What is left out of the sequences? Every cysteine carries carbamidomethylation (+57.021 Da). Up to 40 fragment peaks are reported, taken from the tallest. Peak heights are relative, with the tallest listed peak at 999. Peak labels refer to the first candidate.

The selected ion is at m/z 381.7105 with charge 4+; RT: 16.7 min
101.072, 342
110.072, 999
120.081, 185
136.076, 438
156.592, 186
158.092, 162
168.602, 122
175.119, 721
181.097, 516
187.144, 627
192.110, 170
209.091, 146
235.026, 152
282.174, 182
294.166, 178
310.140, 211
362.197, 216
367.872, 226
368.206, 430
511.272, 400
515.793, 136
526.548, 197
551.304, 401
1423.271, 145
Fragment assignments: {"y1 +R": 175.12, "y2^2+ +H": 156.59, "y3^2+ +A": 192.11, "y4 +Q": 511.27, "y9^2+": 551.30, "y9^3+": 367.87, "b2 +(pyro)-QP": 209.09, "b3 +T": 310.14, "y1-NH3": 158.09, "y2-H2O": 294.17, "a2": 181.10, "imm(Q)": 101.07, "imm(H)": 110.07}
Call: (pyro)-QPTLHRPSIQAHR
Confidence: 99%
Other possibilities: nothing close
Modifications: cyclisation to pyroglutamate on the N-terminus
Molecular formula: C66H106N24O18
Precursor error: +0.8 ppm
Intensity explained: 62%
Protein: DNA-directed RNA polymerase I subunit RPA1 (POLR1A, O95602)
Protein positions: 553-565
Order not fixed by the main ion series: Q1-P2, H5-I9

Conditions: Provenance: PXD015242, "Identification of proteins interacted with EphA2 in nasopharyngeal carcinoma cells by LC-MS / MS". This sample is of Homo sapiens origin. Conditions of this sample: strain: 5-8F nasopharyngeal carcinoma cell line; material: cell lysate; health: nasopharyngeal carcinoma; extract: anti-EphA2 co-immunoprecipitate, SDS-PAGE in-gel tryptic digest. enzyme=trypsin. Tandem mass spectra were obtained on Q Exactive by means of HCD fragmentation.